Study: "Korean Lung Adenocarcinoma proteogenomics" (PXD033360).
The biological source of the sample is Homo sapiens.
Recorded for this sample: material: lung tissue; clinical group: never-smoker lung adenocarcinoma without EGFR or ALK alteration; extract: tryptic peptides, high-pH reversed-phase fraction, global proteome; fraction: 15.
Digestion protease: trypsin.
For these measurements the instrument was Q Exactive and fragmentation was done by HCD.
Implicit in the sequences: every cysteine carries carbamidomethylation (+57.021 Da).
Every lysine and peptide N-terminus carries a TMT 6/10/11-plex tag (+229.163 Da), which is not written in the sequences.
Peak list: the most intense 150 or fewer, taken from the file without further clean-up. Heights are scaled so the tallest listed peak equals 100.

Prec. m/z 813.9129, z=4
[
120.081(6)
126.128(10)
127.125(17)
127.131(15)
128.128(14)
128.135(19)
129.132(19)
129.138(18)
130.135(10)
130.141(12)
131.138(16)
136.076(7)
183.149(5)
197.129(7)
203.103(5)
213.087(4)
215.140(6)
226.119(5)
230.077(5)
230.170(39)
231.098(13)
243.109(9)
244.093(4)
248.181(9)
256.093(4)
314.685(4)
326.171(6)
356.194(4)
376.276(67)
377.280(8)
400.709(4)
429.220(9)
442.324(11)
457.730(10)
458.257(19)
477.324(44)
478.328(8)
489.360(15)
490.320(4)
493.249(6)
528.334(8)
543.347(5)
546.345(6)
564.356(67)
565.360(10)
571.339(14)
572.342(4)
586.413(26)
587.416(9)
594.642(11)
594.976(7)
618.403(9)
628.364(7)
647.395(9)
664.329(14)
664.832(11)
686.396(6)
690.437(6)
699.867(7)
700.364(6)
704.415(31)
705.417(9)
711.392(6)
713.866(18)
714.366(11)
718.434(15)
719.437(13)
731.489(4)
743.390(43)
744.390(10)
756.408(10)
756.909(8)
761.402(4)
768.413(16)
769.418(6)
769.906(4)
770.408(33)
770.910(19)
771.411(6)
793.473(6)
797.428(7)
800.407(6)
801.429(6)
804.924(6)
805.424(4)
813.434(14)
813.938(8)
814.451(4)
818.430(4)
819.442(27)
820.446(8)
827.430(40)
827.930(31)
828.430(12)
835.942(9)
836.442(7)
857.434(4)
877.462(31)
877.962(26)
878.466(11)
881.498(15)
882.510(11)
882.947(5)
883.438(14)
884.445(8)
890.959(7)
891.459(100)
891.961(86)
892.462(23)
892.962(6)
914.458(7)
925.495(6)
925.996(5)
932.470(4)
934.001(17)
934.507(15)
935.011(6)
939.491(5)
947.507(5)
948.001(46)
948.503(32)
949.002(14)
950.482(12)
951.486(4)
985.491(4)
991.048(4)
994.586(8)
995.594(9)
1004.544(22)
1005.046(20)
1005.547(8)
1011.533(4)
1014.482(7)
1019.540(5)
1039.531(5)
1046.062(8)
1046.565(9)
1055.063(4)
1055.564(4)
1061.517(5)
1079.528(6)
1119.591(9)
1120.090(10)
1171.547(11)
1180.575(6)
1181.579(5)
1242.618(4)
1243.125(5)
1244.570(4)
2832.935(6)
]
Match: GGNIGDGGGAADRVINQILTEMDGM(ox)STK as its M+1 isotope
How sure: 0.99
Mods: oxidation on M25 | Theoretical neutral mass: 3250.6328 Da | Cleavages seen: 24 of 27 | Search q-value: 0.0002 | Protein: Transitional endoplasmic reticulum ATPase (VCP, P55072) | Position in protein: 587-614 | Residues whose order the peaks leave open: G1-N3, A11-D12
Assignments: reporter ion (126.128), reporter ion (127.125), reporter ion (127.131), reporter ion (128.128), reporter ion (128.135), reporter ion (129.132), reporter ion (129.138), reporter ion (130.135), reporter ion (130.141), reporter ion (131.138), internal-LT-H2O (197.129), internal-TE-CO (203.103), internal-TE-H2O (213.087), internal-LT (215.140), internal-GDG (230.077), cleaved tag (230.170), internal-TE (231.098), internal-NQ (243.109), internal-INQ (356.194), y1+ (376.276), y1+ iso1 (377.280), b3+ (458.257), y2+ (477.324), y2+ iso1 (478.328), a4+ (543.347), y3-H2O+ (546.345), y3+ (564.356), y3+ iso1 (565.360), b4+ (571.339), b4+ iso1 (572.342), b5+ (628.364), y4-CH4SO+ (647.395), b13++ (664.329), b13++ iso1 (664.832), y5-CH4SO+ (704.415), y5-CH4SO+ iso1 (705.417), y4+ (711.392), b14++ (713.866), b14++ iso1 (714.366), b6+ (743.390), b6+ iso1 (744.390), b15-H2O++ (761.402), y5+ (768.413), y5+ iso1 (769.418), b15++ (770.408), b15++ iso1 (770.910), b15++ iso2 (771.411), b7+ (800.407), b16-H2O++ (818.430), y6-CH4SO+ (819.442), y6-CH4SO+ iso1 (820.446), b16++ (827.430), b16++ iso1 (827.930), b16++ iso2 (828.430), b8+ (857.434), b17-NH3++ (882.947), y6+ (883.438), y6+ iso1 (884.445), b17++ (891.459), b17++ iso1 (891.961), b17++ iso2 (892.462), b17++ iso3 (892.962), b9+ (914.458), b18-NH3++ (939.491), b18++ (948.001), b18++ iso1 (948.503), b18++ iso2 (949.002), y7-CH4SO+ (950.482), y7-CH4SO+ iso1 (951.486), b10+ (985.491), b19++ (1004.544), b19++ iso1 (1005.046), b19++ iso2 (1005.547), y7+ (1014.482), b20-H2O++ (1046.062), b20-H2O++ iso1 (1046.565), b20++ (1055.063), b20++ iso1 (1055.564), y8-CH4SO+ (1079.528), b21++ (1119.591), b21++ iso1 (1120.090), b12+ (1171.547), y9-CH4SO+ (1180.575), y9-CH4SO+ iso1 (1181.579), b23++ (1242.618), b23++ iso1 (1243.125), y9+ (1244.570)